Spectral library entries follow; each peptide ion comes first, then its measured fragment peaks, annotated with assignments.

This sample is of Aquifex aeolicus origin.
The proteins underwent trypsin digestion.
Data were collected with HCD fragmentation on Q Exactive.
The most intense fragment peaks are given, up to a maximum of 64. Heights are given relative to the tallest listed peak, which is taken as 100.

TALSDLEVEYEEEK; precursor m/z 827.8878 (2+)
159.0916 45
171.1117 19
173.0922 100 b2
175.1188 15
183.1124 12 int LS-H2O
199.1073 19
200.1391 52
201.1232 23 int LS
228.1340 29
229.1183 11 int DL
230.0776 41
241.1553 15
244.1650 16
276.1560 11 y2
285.1197 11
286.1757 30 b3
293.1123 10 int EY
298.1398 10 int LSD-H2O
316.1498 28 int LSD
331.1265 12
373.1171 11
373.2101 12 b4
387.1873 14 y3-H2O
405.1997 15 y3
414.2143 28
470.2262 17 b5-H2O
485.2519 11
488.2385 14 b5
534.2421 22 y4
542.2747 11
566.8311 13
697.3049 34 y5
713.8536 10
717.6714 30
718.0073 27
718.3448 13
729.3402 12
776.3264 38
786.4719 15
889.8658 20
891.3889 15
892.3995 22
902.5079 12
918.9578 13
925.4147 58 y7
941.4785 28
981.4828 10
1027.4753 15
1036.4421 10 y8-H2O
1054.4478 57 y8
1076.0020 42
1077.4725 21
1078.4623 22
1082.5262 16
1167.5421 40 y9
1169.5833 25
1240.6223 28
1282.5635 72 y10
1351.5945 14 y11-H2O
1369.5991 96 y11
1397.5833 14
1426.7028 17
1454.6029 30
1482.6826 25 y12
Confidence: 99%

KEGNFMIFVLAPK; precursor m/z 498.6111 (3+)
157.1335 10 int LA-CO
159.0913 8
173.1286 10
175.0903 12
175.1189 6
185.1287 12 int LA
192.1014 8
197.1279 8
199.1810 5
201.1231 6
203.0852 11
213.1600 5 int VL
219.1494 19 int FV-CO
226.1541 11 y2-H2O
233.1641 8 int IF-CO
234.1441 5
237.1231 69
244.1653 100 y2
247.1439 18 int FV
249.1592 5
251.1509 5
260.1967 6
261.1589 8 int IF
265.1180 14
266.1261 6
274.1207 9
277.1547 4
294.1815 5
315.2022 33 y3
316.1660 14
319.1397 6 int GNF
332.1970 5
360.2274 26 int IFV
397.2516 11
412.1830 10 b4-NH3
428.2872 33 y4
429.2087 10 b4
431.2654 11 int FVLA
491.2610 5
522.2811 5
525.3138 5
527.3547 31 y5
531.2574 5
541.2401 6
548.2861 10 a5
558.2667 8 b5-H2O
559.2523 27 b5-NH3
576.2766 77 b5
631.3199 7
638.3976 9
645.3362 7
663.3228 6
666.3392 9
674.4225 68 y6
690.2867 14 b6-NH3
707.3168 55 b6
709.4358 15
787.5064 33 y7
820.4001 21 b7
840.4752 15
911.5126 17
967.4713 8 b8
1043.5610 4
1114.5905 5
Confidence: 99%

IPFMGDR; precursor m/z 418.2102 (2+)
156.0768 5
158.0926 4 y1-NH3
159.0759 3
175.1189 27 y1
183.1491 9 a2
185.1643 2
187.0710 3
187.1076 26
199.1803 2
200.1393 2
201.1238 5
203.1173 2
209.1025 2
211.1440 7 b2
213.1594 3
215.1023 7
215.1387 3
217.1334 36 int PF-CO
226.1171 2
227.1754 4
229.1178 3
233.1639 2
244.1298 2
245.1282 22 int PF
249.1588 2
251.1208 3
257.1239 4
260.1974 2
261.1555 6
271.1753 2
288.2034 6
304.1878 3
310.1760 7
330.1407 3 y3-NH3
340.2587 2
347.1671 20 y3
347.2070 2
347.9741 2
356.1937 2
361.6677 78 y6++
376.1698 2 int PFM
401.2886 4
408.2231 6
423.2625 3
461.1834 2 y4-NH3
472.3263 3
478.2066 72 y4
496.2538 3
503.2602 2
510.2491 2
521.3057 5
523.3370 2
530.3265 5
536.3460 3
548.2206 3 int PFMGD
607.3687 3
608.2497 3 y5-NH3
620.3770 8
625.2756 100 y5
641.3651 2
649.4266 4
659.3725 2
722.3275 57 y6
764.4503 2
Confidence: 99%

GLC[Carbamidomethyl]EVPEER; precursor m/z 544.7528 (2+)
159.0759 9
167.0924 20
169.0605 13
171.1127 15 b2
175.1186 46 y1
178.0606 14
187.0716 9
195.0876 59
199.0716 8
200.1395 14
201.1230 11
213.0863 9
215.1390 8
225.0979 26
240.0977 14
240.1342 12
241.0818 9
246.1807 12
250.1181 18
258.1450 12
260.1961 16
262.0851 10
270.1430 9
271.1475 11
272.1718 15
290.0810 37
304.1612 29 y2
316.1185 8
324.1302 15
331.1437 14 b3
345.2135 11
347.2290 11
359.2661 11
369.1808 16
389.1485 14 int C[Carbamidomethyl]EV
401.2868 12
403.1636 8 int LC[Carbamidomethyl]E
413.2110 7
432.2225 9
513.2343 8 y4-NH3
516.2413 8 y8++
527.2309 11
530.2570 100 y4
535.7842 26
536.7689 7
579.2858 14
629.3267 43 y5
644.3996 19
684.3062 9
751.4050 10
758.3735 38 y6
765.3731 33
773.4404 10
804.4512 7
813.3486 17
825.3968 11
829.3747 7
864.4766 9
894.4118 36
918.3846 36
919.4075 17
951.5162 25
975.4990 14
986.3927 9
Confidence: 90%

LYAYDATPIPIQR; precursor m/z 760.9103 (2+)
175.1191 9 y1
183.1490 3 int PI-CO
185.1651 5
200.1388 4
201.1235 4
202.5574 3
207.1126 4 int YA-CO
211.1444 4 int PI
215.1375 4
222.8880 3
235.1074 4 int YA
235.8249 3
249.1594 32 a2
263.1385 7
276.1717 3
277.1544 26 b2
294.1810 12
300.1548 3
301.0617 4
330.7393 4
348.1917 14 b3
421.1780 3
481.1747 5
496.2937 5
512.2817 7
513.2017 5 int YAYD
513.3137 28 y4
566.7129 3
626.8420 4
627.3378 100
627.4421 5
723.3351 6
723.4515 58 y6
742.3961 15
743.3855 5
813.4296 8
824.5003 20 y7
895.5361 19 y8
932.5010 4
960.4918 14
993.5205 4
1010.5607 27 y9
1107.5704 8
1108.5537 6
1167.6434 9
1173.6278 20 y10
1244.6650 24 y11
Confidence: 99%